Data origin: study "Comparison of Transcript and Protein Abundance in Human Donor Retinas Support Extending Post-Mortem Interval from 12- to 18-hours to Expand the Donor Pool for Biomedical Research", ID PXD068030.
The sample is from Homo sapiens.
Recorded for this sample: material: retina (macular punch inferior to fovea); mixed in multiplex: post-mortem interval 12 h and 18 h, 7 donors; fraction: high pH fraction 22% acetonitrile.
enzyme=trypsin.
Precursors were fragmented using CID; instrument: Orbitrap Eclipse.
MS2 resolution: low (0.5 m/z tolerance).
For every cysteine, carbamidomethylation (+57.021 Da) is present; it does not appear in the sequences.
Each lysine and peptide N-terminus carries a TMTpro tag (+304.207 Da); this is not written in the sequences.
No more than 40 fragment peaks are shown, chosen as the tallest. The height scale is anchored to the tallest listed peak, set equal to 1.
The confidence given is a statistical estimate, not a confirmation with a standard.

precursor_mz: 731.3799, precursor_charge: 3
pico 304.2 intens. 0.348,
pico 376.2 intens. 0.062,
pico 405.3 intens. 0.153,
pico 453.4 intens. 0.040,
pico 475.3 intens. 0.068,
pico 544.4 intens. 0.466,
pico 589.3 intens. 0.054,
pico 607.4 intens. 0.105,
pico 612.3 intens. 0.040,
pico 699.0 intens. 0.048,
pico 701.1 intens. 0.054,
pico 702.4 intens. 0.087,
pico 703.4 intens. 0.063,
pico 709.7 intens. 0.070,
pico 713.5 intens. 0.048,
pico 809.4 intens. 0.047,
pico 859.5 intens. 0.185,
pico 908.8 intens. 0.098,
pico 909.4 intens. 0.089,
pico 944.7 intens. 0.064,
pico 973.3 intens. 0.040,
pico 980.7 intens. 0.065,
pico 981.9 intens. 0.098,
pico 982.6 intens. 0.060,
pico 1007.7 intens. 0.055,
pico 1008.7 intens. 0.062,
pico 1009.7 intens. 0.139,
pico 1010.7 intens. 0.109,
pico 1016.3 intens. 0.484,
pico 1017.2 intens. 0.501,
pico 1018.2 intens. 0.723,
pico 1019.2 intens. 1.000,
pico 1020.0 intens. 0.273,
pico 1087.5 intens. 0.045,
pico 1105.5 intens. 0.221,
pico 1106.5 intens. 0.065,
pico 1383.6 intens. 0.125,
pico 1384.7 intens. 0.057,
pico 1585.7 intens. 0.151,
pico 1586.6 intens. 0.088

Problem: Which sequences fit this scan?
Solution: AVGGICQDYDSDKR
Confidence: almost certain, 99%

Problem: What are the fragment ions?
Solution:
304.2	y2++
376.2	b1
405.3	y4++
475.3	b2
544.4	b8-H2O++ or y6++
607.4	y2
702.4	b5
809.4	y4
859.5	y12++
908.8	y13++
1009.7	b13++
1105.5	b8
1106.5	b8 M+1
1383.6	b10
1384.7	b10 M+1
1585.7	b12
1586.6	b12 M+1